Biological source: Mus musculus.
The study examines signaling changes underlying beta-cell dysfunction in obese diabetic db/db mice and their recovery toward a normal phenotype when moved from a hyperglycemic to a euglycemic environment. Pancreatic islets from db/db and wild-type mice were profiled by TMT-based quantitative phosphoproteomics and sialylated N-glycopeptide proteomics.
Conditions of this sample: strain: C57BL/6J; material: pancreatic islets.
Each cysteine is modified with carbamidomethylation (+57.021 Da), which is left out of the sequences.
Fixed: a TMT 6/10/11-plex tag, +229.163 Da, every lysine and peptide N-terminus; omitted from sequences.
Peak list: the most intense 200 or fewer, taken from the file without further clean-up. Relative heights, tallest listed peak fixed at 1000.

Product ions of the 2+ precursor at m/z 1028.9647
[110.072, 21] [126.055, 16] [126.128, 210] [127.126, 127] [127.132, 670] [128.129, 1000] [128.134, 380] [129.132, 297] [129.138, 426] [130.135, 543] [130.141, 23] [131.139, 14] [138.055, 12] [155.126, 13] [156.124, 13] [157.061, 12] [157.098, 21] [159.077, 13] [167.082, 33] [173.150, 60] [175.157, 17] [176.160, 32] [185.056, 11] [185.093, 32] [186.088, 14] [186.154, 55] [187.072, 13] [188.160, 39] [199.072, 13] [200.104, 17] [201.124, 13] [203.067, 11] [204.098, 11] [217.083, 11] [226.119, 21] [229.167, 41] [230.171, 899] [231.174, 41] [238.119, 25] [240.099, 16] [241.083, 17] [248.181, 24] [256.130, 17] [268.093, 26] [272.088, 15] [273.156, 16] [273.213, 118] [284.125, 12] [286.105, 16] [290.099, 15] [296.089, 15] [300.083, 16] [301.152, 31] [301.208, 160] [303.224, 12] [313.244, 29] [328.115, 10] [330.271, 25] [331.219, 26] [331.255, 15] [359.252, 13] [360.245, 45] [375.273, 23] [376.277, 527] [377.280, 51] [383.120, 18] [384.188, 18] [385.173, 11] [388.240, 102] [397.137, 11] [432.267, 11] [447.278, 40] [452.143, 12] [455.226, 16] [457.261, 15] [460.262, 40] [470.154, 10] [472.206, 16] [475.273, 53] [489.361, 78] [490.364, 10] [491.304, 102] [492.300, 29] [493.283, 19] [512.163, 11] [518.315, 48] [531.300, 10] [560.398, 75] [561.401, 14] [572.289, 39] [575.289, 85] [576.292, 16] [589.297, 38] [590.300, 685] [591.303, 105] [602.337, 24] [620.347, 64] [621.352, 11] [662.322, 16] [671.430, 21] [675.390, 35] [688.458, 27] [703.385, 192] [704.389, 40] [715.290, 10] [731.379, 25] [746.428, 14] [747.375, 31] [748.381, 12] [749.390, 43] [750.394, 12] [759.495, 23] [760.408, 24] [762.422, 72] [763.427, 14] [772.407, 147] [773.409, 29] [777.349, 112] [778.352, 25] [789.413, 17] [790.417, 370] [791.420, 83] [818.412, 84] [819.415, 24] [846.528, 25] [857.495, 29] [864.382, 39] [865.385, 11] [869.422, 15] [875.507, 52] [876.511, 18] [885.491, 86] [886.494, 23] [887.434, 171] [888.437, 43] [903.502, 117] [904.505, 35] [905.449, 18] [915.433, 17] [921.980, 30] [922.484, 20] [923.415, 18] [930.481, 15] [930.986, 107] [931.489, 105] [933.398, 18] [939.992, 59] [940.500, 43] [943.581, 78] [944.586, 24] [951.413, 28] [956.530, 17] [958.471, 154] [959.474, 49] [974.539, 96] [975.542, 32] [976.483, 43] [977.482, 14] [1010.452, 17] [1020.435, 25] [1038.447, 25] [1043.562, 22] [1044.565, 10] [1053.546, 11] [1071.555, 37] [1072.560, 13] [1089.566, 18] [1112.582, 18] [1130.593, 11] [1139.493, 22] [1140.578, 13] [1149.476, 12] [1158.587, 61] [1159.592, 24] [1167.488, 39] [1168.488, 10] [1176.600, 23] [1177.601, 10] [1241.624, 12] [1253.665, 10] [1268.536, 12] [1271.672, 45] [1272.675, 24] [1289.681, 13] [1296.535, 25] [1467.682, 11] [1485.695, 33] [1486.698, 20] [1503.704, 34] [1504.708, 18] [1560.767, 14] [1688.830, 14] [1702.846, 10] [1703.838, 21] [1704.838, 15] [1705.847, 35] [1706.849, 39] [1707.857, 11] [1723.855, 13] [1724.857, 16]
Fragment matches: 126.128 [tag reporter] | 127.126 [tag reporter] | 127.132 [tag reporter] | 128.129 [tag reporter] | 128.134 [tag reporter] | 129.132 [tag reporter] | 129.138 [tag reporter] | 130.135 [tag reporter] | 130.141 [tag reporter] | 131.139 [tag reporter] | 230.171 [intact tag] | 231.174 [intact tag 13C] | 272.088 [internal SSD-H2O] | 273.213 [a1] | 290.099 [internal SSD] | 301.208 [b1] | 359.252 [y1-NH3] | 360.245 [a2] | 376.277 [y1] | 377.280 [y1 13C] | 388.240 [b2] | 447.278 [a3] | 457.261 [b3-H2O] | 475.273 [b3] | 491.304 [y2] | 492.300 [y2 13C] | 572.289 [b4-H2O] | 590.300 [b4] | 591.303 [b4 13C] | 602.337 [y3-H2O] | 620.347 [y3] | 621.352 [y3 13C] | 675.390 [a5] | 703.385 [b5] | 704.389 [b5 13C] | 731.379 [y4-H2O] | 749.390 [y4] | 750.394 [y4 13C] | 772.407 [b6-H3PO4] | 773.409 [b6-H3PO4 13C] | 818.412 [y5-H3PO4] | 819.415 [y5-H3PO4 13C] | 885.491 [b7-H3PO4] | 886.494 [b7-H3PO4 13C] | 905.449 [y6-H3PO4] | 956.530 [b8-H3PO4] | 976.483 [y7-H3PO4] | 977.482 [y7-H3PO4 13C] | 1043.562 [b9-H3PO4] | 1044.565 [b9-H3PO4 13C] | 1089.566 [y8-H3PO4]
Potential peptides:
- ASSDLS[+79.9663]IASS[+79.9663]EEDK - low
- ASSDLSIAS[+79.9663]S[+79.9663]EEDK - low
Localization is not certain.
Species: Mus musculus